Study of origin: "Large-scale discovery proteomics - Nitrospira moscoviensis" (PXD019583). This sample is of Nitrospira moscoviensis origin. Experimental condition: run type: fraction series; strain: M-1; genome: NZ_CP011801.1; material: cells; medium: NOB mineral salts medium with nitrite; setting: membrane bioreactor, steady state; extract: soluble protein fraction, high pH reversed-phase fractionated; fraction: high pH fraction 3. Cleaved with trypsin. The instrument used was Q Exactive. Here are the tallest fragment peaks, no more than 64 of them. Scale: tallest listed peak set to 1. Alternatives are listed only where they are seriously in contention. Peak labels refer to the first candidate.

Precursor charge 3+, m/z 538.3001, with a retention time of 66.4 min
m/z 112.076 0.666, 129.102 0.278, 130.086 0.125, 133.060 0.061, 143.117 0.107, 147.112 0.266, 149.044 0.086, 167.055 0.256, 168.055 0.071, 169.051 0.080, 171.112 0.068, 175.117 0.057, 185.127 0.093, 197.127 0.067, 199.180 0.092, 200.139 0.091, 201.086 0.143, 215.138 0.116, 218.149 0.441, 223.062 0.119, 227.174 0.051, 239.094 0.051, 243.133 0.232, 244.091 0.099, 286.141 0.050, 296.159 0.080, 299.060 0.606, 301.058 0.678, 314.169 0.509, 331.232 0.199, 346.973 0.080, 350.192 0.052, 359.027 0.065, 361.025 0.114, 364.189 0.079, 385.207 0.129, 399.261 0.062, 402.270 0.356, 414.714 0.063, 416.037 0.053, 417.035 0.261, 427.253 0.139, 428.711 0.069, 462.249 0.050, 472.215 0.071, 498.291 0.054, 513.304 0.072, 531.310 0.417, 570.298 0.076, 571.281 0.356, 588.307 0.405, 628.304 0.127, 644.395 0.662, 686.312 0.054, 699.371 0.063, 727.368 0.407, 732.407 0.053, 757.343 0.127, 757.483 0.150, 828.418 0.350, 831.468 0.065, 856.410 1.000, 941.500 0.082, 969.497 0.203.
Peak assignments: b7 (856.410), y6 (644.395), internal LEA (314.169), y2 (218.149), y5 (531.310), b6 (727.368), y4 (402.270), b5 (571.281), a7 (828.418), y1-H2O (129.102), y1 (147.112), internal EI (243.133), b8 (969.497), y3 (331.232), y7 (757.483), internal EA (201.086), internal ILEA (427.253), internal EALA (385.207), y1-NH3 (130.086), internal EI-CO (215.138), a2 (143.117), internal AL (185.127), internal IL-CO (199.180), y2-H2O (200.139), a8 (941.500), internal LEA-H2O (296.159), b6++ (364.189), y5-H2O (513.304), internal ARED (472.215), b7++ (428.711), b2 (171.112), a6 (699.371), internal IL (227.174), b5++ (286.141)
Candidates:
- VAREDK[Formyl]EILEALAK (90%)
Formula: C70H121N19O24
Calculated monoisotopic mass: 1611.8832 Da
Intensity explained: 62%
Bond coverage: 10 of 13
Precursor neutral mass: 1611.878 Da